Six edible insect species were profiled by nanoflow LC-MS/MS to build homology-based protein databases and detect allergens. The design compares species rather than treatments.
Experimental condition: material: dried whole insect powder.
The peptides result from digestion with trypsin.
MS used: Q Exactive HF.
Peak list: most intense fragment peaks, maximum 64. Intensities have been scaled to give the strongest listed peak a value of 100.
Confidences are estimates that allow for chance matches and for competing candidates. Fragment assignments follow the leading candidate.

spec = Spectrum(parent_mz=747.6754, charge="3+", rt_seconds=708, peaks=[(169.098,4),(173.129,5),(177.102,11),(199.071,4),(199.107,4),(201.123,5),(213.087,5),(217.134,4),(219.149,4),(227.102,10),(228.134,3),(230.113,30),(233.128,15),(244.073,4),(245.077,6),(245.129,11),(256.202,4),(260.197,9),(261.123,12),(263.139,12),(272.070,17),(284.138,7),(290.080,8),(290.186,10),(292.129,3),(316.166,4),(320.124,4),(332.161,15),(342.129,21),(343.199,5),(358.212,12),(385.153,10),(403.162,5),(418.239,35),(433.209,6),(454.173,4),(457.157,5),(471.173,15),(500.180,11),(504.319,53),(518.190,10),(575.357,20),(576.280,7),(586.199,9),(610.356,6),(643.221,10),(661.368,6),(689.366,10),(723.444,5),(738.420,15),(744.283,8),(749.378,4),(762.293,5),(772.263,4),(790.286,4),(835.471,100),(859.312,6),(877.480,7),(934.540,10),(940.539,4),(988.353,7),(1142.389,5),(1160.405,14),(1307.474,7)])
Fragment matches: y_2 at 260.197, y_4 at 504.319, y_5 at 575.357, y_6 at 738.420, y_7 at 835.471, y_7^2+ at 418.239, y_8 at 934.540, b_2 at 290.080, b_3 at 403.162, b_4 at 518.190, b_6 at 744.283, b_7 at 859.312, b_8 at 988.353, b_10 at 1160.405, b_11 at 1307.474, b_2-H2O at 272.070, b_3-H2O at 385.153, b_4-H2O at 500.180, b_10-H2O at 1142.389, internal-AP at 169.098, internal-PE-CO at 199.107, internal-DP at 213.087, internal-PF-CO at 217.134, internal-PE at 227.102, internal-PY-CO at 233.128, internal-ED at 245.077, internal-PF at 245.129, internal-PY at 261.123, internal-APF at 316.166, internal-DGF at 320.124, internal-PYA at 332.161, internal-DPE at 342.129, internal-PFL at 358.212, internal-DPED at 457.157, internal-PEDE at 471.173, internal-PYAPF at 576.280, internal-PEDED at 586.199, internal-PEDEDG at 643.221, internal-PYAPFL at 689.366
Possible identities:
1. EC[Carbamidomethyl]LDPEDEDGFVPYAPFLK (99%)
Modifications: carbamidomethylation on C2; Chemical formula: C102H145N21O34S; Theoretical neutral mass: 2239.9984 Da; Backbone bonds with an ion: 13 of 18; Protein: Myosin light chain alkali (A0A9E7YV02)